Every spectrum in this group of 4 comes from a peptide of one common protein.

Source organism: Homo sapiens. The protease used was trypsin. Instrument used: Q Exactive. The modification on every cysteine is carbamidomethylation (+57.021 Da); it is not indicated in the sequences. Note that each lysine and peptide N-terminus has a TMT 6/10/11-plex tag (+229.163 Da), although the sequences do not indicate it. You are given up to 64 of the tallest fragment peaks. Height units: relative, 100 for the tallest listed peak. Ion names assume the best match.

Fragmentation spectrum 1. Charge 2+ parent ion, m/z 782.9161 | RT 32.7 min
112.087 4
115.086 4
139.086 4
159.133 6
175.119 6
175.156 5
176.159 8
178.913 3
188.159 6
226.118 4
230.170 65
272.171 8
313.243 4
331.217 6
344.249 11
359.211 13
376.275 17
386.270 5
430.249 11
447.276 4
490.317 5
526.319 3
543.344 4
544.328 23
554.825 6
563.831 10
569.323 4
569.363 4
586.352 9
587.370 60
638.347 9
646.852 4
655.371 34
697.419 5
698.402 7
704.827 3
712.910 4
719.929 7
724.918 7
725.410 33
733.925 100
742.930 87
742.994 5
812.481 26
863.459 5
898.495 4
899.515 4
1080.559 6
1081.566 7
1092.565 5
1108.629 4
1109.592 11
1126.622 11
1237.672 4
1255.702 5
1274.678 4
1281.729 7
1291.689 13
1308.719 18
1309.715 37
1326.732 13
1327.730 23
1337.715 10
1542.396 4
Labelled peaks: 112.087 is imm. R-NH3 | 230.170 is whole tag | 331.217 is a1 | 359.211 is b1 | 376.275 is y1 | 430.249 is b2 | 490.317 is y2 | 554.825 is y8-H3PO4++ | 569.323 is b3-NH3 | 569.363 is y3-H2O | 586.352 is b3 | 587.370 is y3 | 655.371 is b4-H3PO4 | 697.419 is y4-H2O | 698.402 is y4-NH3 | 733.925 is p-H3PO4++ | 812.481 is y5 | 1108.629 is y8-H3PO4
Peptide call: EARS(ph)PQPNK
Probability correct: 99%
Also possible: nothing close

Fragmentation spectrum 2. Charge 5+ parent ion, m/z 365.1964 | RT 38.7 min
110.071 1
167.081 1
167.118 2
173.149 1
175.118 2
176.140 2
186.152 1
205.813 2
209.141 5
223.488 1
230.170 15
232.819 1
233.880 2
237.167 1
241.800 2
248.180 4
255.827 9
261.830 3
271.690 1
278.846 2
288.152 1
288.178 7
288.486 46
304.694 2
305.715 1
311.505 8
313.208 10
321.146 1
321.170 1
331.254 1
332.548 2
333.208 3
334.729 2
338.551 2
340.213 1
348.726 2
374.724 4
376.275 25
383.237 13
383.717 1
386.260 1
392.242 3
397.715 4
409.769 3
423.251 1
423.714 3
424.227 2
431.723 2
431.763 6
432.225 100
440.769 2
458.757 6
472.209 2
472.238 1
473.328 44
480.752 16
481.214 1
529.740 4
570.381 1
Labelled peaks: 230.170 is whole tag | 237.167 is y2++ | 241.800 is b3+++ | 271.690 is b2++ | 313.208 is b3-H3PO4++ | 321.146 is b5+++ | 348.726 is b4-H3PO4++ | 376.275 is y1 | 397.715 is b4++ | 432.225 is b5-H3PO4++ | 472.209 is b5-H2O++ | 473.328 is y2 | 480.752 is b6-H3PO4++ | 481.214 is b5++ | 529.740 is b6++ | 570.381 is y3
Peptide call: RRT(ph)AS(ph)PPPPPK
Probability correct: 99%
Also possible: nothing close

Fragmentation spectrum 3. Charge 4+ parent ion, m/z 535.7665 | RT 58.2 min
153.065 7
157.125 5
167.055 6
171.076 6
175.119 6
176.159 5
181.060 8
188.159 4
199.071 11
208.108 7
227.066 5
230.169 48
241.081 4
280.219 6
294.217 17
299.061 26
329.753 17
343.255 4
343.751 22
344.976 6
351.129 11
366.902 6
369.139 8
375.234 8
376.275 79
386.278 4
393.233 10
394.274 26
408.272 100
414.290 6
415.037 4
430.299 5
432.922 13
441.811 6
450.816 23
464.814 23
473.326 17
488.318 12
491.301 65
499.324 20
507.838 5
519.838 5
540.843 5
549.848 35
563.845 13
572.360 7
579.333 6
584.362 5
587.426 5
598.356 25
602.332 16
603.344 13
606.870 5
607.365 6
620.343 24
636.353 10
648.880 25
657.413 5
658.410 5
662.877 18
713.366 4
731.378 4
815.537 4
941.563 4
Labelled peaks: 230.169 is whole tag | 294.217 is b1++ | 343.751 is b2++ | 376.275 is y1 | 408.272 is b3++ | 464.814 is b4++ | 491.301 is y2 | 499.324 is b5-H3PO4++ | 563.845 is b6-H3PO4++ | 587.426 is b1 | 602.332 is y3-H2O | 620.343 is y3 | 731.378 is y4-H2O | 815.537 is b3
Peptide call: KVELS(ph)ES(ph)EEDK
Probability correct: 99%
Also possible: nothing close

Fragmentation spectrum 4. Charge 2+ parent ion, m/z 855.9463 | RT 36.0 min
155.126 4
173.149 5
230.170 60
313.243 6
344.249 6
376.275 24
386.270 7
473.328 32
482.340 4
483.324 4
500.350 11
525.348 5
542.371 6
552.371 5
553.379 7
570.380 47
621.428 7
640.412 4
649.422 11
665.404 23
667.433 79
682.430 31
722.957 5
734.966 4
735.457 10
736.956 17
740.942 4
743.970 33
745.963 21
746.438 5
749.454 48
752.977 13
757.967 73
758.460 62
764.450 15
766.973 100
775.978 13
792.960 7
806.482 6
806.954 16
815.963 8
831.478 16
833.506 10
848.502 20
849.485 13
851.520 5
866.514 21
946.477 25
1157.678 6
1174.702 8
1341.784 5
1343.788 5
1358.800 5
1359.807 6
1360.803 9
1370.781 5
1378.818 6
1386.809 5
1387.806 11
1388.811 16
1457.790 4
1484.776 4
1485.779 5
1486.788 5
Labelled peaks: 230.170 is whole tag | 376.275 is y1 | 386.270 is b1 | 473.328 is y2 | 525.348 is b2-NH3 | 542.371 is b2 | 552.371 is y3-H2O | 570.380 is y3 | 649.422 is y4-H2O | 667.433 is y4 | 682.430 is b4-H3PO4 | 806.954 is p-H3PO4++ | 833.506 is y6-H3PO4 | 946.477 is b6-H3PO4
Peptide call: RRAS(ph)PS(ph)PPPK
Probability correct: 99%
Also possible: nothing close

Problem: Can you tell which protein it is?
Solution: Serine/arginine repetitive matrix protein 1 (SRRM1, Q8IYB3).

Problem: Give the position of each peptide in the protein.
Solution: KVELSESEEDK (459-469), RRTASPPPPPK (612-622), RRASPSPPPK (623-632), EARSPQPNK (672-680).

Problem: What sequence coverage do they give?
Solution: 41/904 residues (5%).